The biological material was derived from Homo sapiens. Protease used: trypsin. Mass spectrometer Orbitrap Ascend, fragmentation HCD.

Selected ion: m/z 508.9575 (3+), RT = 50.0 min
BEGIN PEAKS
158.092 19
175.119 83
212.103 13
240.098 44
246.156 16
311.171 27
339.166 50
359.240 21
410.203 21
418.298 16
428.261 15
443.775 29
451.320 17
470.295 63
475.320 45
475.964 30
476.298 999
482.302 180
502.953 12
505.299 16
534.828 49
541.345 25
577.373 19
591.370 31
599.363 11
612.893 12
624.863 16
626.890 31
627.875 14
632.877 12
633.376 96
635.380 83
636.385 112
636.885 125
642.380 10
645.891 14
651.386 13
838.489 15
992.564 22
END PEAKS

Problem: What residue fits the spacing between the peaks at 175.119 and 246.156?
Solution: The observed gap, 71.037, agrees with the residue mass of alanine (A), 71.037.

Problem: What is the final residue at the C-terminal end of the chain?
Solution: Arginine (R).

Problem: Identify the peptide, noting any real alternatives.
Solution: [TMTpro]-LGPGTRLS[Phospho]LAR
Chance of being right: 98%

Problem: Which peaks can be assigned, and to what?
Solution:
ion	m/z
prec-98^3+	476.30
y1	175.12
b8-98^2+	534.83
b2	475.32
b10-98^2+	626.89
b9-98^2+	591.37
b6^2+	443.78
y5-98	541.35
y3	359.24
y1-17	158.09
b1	418.30
y10-98^2+	505.30
y2	246.16
y4-98	428.26
int GPG	212.10
prec-18^3+	502.95